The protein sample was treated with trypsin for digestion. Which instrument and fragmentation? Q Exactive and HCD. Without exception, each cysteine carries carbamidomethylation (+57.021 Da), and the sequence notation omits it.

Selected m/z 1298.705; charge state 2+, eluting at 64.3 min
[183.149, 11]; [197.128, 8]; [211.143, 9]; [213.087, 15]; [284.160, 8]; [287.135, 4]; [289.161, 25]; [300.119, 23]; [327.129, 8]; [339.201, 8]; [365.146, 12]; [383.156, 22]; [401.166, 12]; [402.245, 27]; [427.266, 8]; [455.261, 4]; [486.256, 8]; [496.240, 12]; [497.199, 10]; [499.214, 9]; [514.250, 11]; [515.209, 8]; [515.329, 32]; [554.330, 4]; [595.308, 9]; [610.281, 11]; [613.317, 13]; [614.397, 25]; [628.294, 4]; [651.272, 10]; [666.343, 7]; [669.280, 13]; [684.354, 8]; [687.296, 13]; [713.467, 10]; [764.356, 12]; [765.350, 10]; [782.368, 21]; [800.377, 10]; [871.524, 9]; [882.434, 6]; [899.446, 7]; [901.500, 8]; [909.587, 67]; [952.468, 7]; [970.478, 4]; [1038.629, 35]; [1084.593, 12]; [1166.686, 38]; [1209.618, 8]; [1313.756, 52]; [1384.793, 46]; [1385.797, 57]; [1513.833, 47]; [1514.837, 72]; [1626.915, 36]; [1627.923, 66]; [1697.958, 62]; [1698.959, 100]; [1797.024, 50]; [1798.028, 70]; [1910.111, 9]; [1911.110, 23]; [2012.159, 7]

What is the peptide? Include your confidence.
ATNPDSTIVALEAFQEPVVVILGGR (secure)

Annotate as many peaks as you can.
  197.128 int. PV
  213.087 int. PD
  287.135 b3
  289.161 y3
  300.119 int. PDS
  327.129 int. NPD
  401.166 int. PDST
  402.245 y4
  499.214 b5
  514.250 int. PDSTI
  515.329 y5
  613.317 int. PDSTIV
  614.397 y6
  669.280 b7-18
  687.296 b7
  713.467 y7
  782.368 b8-18
  800.377 b8
  899.446 b9
  909.587 y9
  952.468 b10-18
  970.478 b10
  1038.629 y10
  1166.686 y11
  1313.756 y12
  1384.793 y13
  1385.797 y13 13C
  1513.833 y14
  1514.837 y14 13C
  1626.915 y15
  1627.923 y15 13C
  1697.958 y16
  1698.959 y16 13C
  1797.024 y17
  1798.028 y17 13C
  1910.111 y18

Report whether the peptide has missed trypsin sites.
There are none.